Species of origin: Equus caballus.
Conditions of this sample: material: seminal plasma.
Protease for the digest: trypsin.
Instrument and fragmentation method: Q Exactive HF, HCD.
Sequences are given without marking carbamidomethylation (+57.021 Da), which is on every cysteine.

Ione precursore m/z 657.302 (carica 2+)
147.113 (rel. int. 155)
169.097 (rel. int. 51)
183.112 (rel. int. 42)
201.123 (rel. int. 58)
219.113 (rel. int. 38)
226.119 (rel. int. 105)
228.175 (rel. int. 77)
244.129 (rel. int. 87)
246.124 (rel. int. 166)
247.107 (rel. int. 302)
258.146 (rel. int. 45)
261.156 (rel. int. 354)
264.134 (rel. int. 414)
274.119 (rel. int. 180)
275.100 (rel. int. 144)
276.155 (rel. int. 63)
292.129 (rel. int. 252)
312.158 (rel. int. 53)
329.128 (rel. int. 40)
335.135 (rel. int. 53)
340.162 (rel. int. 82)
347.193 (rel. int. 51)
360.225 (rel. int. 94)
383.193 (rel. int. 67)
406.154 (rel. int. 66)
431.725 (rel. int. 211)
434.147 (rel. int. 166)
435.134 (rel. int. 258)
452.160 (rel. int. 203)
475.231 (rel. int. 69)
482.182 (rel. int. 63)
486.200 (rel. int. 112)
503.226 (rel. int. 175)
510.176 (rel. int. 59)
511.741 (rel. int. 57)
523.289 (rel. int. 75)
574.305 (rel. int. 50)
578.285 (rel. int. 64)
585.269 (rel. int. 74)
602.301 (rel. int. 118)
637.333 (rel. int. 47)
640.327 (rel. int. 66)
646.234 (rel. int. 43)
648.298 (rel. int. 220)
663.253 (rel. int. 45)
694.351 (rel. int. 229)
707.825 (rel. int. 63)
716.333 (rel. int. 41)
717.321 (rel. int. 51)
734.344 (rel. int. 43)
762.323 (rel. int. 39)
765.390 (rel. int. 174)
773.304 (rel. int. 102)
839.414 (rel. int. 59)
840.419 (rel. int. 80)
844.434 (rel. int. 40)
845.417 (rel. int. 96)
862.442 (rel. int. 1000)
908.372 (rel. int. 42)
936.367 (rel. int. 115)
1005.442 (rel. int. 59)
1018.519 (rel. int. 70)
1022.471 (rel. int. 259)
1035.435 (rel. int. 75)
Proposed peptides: {"QYCPAGNYVNK": "very high, 99%"}
Order not shown by the fragments: Q1-Y2
Peak annotations:
147.113 (rel. int. 155) (y1)
169.097 (rel. int. 51) (internal PA)
183.112 (rel. int. 42) (unassigned)
201.123 (rel. int. 58) (unassigned)
219.113 (rel. int. 38) (unassigned)
226.119 (rel. int. 105) (internal PAG)
228.175 (rel. int. 77) (unassigned)
244.129 (rel. int. 87) (y2-NH3)
246.124 (rel. int. 166) (unassigned)
247.107 (rel. int. 302) (unassigned)
258.146 (rel. int. 45) (unassigned)
261.156 (rel. int. 354) (y2)
264.134 (rel. int. 414) (a2)
274.119 (rel. int. 180) (b2-H2O)
275.100 (rel. int. 144) (b2-NH3)
276.155 (rel. int. 63) (unassigned)
292.129 (rel. int. 252) (b2)
312.158 (rel. int. 53) (unassigned)
329.128 (rel. int. 40) (internal CPA)
335.135 (rel. int. 53) (internal GNY)
340.162 (rel. int. 82) (internal PAGN)
347.193 (rel. int. 51) (unassigned)
360.225 (rel. int. 94) (y3)
383.193 (rel. int. 67) (unassigned)
406.154 (rel. int. 66) (unassigned)
431.725 (rel. int. 211) (y8++)
434.147 (rel. int. 166) (b3-H2O)
435.134 (rel. int. 258) (b3-NH3)
452.160 (rel. int. 203) (b3)
475.231 (rel. int. 69) (unassigned)
482.182 (rel. int. 63) (unassigned)
486.200 (rel. int. 112) (unassigned)
503.226 (rel. int. 175) (y9-NH3++)
510.176 (rel. int. 59) (unassigned)
511.741 (rel. int. 57) (y9++)
523.289 (rel. int. 75) (y4)
574.305 (rel. int. 50) (unassigned)
578.285 (rel. int. 64) (unassigned)
585.269 (rel. int. 74) (unassigned)
602.301 (rel. int. 118) (unassigned)
637.333 (rel. int. 47) (y5)
640.327 (rel. int. 66) (unassigned)
646.234 (rel. int. 43) (unassigned)
648.298 (rel. int. 220) (precursor-H2O++)
663.253 (rel. int. 45) (unassigned)
694.351 (rel. int. 229) (y6)
707.825 (rel. int. 63) (unassigned)
716.333 (rel. int. 41) (unassigned)
717.321 (rel. int. 51) (unassigned)
734.344 (rel. int. 43) (unassigned)
762.323 (rel. int. 39) (unassigned)
765.390 (rel. int. 174) (y7)
773.304 (rel. int. 102) (b7-H2O)
839.414 (rel. int. 59) (unassigned)
840.419 (rel. int. 80) (unassigned)
844.434 (rel. int. 40) (unassigned)
845.417 (rel. int. 96) (y8-NH3)
862.442 (rel. int. 1000) (y8)
908.372 (rel. int. 42) (unassigned)
936.367 (rel. int. 115) (b8-H2O)
1005.442 (rel. int. 59) (y9-NH3)
1018.519 (rel. int. 70) (unassigned)
1022.471 (rel. int. 259) (y9)
1035.435 (rel. int. 75) (b9-H2O)